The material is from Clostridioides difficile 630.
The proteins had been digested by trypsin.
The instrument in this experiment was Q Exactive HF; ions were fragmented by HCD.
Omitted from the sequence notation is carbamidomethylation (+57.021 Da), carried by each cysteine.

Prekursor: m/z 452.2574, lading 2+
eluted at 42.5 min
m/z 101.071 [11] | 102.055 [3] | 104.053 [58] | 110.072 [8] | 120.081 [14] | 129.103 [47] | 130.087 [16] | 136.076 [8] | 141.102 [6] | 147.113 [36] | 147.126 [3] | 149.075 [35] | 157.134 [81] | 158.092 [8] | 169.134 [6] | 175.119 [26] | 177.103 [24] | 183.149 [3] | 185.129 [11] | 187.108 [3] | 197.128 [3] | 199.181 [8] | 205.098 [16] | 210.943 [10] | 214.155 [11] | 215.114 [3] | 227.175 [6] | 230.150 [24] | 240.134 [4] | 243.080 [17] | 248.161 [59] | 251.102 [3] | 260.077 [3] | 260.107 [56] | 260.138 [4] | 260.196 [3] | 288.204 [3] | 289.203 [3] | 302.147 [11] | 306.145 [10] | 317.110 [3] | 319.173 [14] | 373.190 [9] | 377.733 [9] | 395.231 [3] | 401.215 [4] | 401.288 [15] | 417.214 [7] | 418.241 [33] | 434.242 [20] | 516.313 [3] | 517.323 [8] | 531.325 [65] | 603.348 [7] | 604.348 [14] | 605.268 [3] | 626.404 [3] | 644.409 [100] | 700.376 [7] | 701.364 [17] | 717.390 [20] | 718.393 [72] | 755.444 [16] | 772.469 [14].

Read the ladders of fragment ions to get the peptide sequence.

The 2+ precursor at m/z 452.2574 corresponds to a neutral mass of 902.500 Da.

Series: y; read from: C-terminus; start: water plus a proton (19.018):
y1 175.119: +156.101 = R
y3 319.173: +144.054 = a gap consistent with G + S
y4 418.241: +99.068 = V
y5 531.325: +113.084 = L/I
y6 644.409: +113.084 = L/I
y7 772.469: +128.060 = Q
Intact peptide (MH+) less the final y ion: 131.04 = M

The b-ion series, read from the N-terminus, with a start of 1.007 (one proton):
b2 260.107: +259.100 = a gap consistent with C(+57.02) + V, or M + Q
b3 373.190: +113.083 = L/I

Putting the steps together: MQLLV{144.054}R. This is not a full sequence. Each L may be isoleucine.

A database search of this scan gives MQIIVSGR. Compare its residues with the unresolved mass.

- SG: calculated 144.053, observed 144.054
The whole peptide comes to 902.501 Da, against 902.500 measured.

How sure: 99%
Peak labels:
- immonium Q, 101.071
- immonium M, 104.053
- y1-NH3, 158.092
- y1, 175.119
- y2-NH3, 215.114
- b2-NH3, 243.080
- b2, 260.107
- y3-NH3, 302.147
- y3, 319.173
- b3, 373.190
- y7-H2O++, 377.733
- y4-NH3, 401.215
- y4, 418.241
- y5, 531.325
- y6-H2O, 626.404
- y6, 644.409
- y7-NH3, 755.444
- y7, 772.469